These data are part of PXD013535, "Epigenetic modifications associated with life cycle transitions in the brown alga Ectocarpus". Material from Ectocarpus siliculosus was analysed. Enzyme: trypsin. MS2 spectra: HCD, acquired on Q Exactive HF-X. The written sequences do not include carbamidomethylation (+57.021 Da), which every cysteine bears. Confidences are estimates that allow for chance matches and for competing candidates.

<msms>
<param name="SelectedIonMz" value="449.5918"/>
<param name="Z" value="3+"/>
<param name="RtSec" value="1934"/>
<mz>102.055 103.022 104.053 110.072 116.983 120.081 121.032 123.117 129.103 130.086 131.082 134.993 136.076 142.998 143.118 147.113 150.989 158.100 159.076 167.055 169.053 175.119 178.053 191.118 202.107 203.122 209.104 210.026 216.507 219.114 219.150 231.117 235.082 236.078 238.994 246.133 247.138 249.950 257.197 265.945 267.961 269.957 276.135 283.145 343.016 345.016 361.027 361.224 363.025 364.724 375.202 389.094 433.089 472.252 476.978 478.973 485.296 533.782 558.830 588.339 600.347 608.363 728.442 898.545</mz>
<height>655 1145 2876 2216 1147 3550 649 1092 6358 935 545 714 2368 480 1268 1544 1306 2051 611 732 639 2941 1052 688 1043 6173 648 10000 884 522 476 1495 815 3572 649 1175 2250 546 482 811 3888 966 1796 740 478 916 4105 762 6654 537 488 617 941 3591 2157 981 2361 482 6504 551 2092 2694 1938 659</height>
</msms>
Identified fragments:
175.119	y1+
375.202	y3+
472.252	y4+
600.347	y5+
728.442	y6+
364.724	y6++
898.545	y8+
485.296	y9++
558.830	y10++
608.363	y11++
231.117	b2+
203.122	a2+
276.135	FAG internal
102.055	immonium E
104.053	immonium M
120.081	immonium F
Suggested sequence: MVFAGIKKPAER
Reliability: 0.99
Competing matches: none
PTMs: none; Chemical formula: C61H103N17O15S; Calculated mass: 1345.7540 Da; Matched intensity: 35%; Bonds covered: 9 of 11; Protein match: Cytochrome c (CYC, D7FT78); Taxon: Ectocarpus siliculosus; Observed mass: 1345.754 Da